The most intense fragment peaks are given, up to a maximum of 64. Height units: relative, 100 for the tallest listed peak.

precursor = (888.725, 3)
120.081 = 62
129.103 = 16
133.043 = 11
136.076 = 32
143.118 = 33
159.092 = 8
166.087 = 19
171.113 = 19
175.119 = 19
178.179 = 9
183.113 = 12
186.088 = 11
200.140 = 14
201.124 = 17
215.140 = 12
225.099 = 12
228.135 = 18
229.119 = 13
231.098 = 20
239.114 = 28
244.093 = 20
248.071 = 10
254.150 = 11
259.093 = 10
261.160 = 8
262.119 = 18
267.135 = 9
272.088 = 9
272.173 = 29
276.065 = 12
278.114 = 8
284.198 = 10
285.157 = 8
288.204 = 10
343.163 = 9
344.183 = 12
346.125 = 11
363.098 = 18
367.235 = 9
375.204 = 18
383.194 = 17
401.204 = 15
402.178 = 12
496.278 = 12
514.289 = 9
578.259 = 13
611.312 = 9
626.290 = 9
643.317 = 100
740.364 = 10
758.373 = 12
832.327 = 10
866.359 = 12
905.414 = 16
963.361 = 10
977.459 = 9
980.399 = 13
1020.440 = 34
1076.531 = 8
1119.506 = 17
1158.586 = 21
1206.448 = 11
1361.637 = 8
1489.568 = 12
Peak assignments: 120.081 -> imm. F, 143.118 -> a2, 136.076 -> imm. Y, 171.113 -> b2, 166.087 -> y1, 363.098 -> internal-SC(cam)D, 578.259 -> y5, 866.359 -> y8, 1489.568 -> y13, 133.043 -> imm. C(cam), 346.125 -> internal-TED, 284.198 -> b3, 977.459 -> b9, 267.135 -> y2, 343.163 -> internal-DQV, 1076.531 -> b10
Potential peptides:
1. GILGYTEDQVVSC(cam)DFNSNSHSSTF 90%
Formula: C113H166N30O43S
Cleavages seen: 9 of 23
Specificity: one end was not made by the enzyme
Stretches of unproven order: G1-I2, G4-Q9, S12-N16, S17-S19, H20-S22

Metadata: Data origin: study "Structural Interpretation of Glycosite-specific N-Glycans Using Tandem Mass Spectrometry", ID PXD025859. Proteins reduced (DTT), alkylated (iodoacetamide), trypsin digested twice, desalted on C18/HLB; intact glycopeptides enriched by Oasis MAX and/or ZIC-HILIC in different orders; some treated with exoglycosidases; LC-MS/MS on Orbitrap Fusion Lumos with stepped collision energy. Recorded for this sample: organism: Mus musculus; material: brain; treatment: hexosaminidase. The enzyme used for digestion was trypsin. Instrument and fragmentation method: Orbitrap Fusion Lumos, HCD.